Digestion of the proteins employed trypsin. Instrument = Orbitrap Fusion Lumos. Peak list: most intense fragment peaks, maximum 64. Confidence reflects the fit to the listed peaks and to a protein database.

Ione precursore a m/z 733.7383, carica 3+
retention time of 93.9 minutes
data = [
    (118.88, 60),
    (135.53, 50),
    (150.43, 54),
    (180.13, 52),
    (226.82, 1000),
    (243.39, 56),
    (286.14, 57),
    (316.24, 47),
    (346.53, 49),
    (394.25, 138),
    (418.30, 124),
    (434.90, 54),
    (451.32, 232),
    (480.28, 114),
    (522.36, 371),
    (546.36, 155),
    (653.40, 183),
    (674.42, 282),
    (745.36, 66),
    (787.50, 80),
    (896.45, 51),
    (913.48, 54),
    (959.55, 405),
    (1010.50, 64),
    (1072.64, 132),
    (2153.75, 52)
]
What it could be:
- [TMTpro]-LQQLGDIVDEMMAK[TMTpro] (confidence 99%)
PTMs: a TMTpro tag on the N-terminus and a TMTpro tag on K14
Formula: C83[13C]14H165N19[15N]4O29S2
Theoretical neutral mass: 2198.1936 Da
Precursor error: -0.2 ppm
Explained intensity: 55%
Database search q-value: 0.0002
Neutral mass: 2198.193 Da
Stretches of unproven order: G5-D6, V8-D9, E10-M11
Fragment assignments: 286.14 = internal LGD | 418.30 = b1 | 451.32 = y1 | 522.36 = y2 | 546.36 = b2 | 653.40 = y3 | 674.42 = b3 | 787.50 = b4 | 896.45 = y5-NH3 | 913.48 = y5 | 959.55 = b6 | 1010.50 = y6-H2O | 1072.64 = b7